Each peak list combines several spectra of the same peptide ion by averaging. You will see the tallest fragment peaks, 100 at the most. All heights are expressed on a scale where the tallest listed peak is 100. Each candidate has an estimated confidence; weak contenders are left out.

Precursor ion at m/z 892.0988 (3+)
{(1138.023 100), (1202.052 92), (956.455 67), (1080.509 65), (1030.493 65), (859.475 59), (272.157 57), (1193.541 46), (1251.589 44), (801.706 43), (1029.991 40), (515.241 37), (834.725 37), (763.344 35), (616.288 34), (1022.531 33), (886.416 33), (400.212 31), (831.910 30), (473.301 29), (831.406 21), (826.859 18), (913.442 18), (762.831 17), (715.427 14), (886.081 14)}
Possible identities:
#1 TAVQDTFSYGSHVMQYGSLELNVK (99%)
PTMs: none
Chemical formula: C118H180N30O39S
Share of listed intensity explained: 98%
Cleavages seen: 12 of 23
Stretches of unproven order: T1-A2, S8-Y9, G10-M14, G17-S18, L19-E20, L21-K24
Ions assigned: y20^2 at 1138.02, y21^2 at 1202.05, y17^2 at 956.46, y19^2 at 1080.51, y18^2 13C at 1030.49, y8 at 859.48, b3 at 272.16, y21-NH3^2 at 1193.54, y22^2 at 1251.59, y21^3 at 801.71, y18^2 at 1029.99, b5 at 515.24, y22^3 at 834.73, b7 at 763.34, b6 at 616.29, y9 at 1022.53, prec-NH3^3 at 886.42, b4 at 400.21, y15^2 13C at 831.91, y4 at 473.30, y15^2 at 831.41, b15^2 at 826.86, b14^2 at 762.83, y6 at 715.43, prec-H2O^3 at 886.08

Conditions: Taxonomy: Zea mays. MS2 fragmentation method: CID.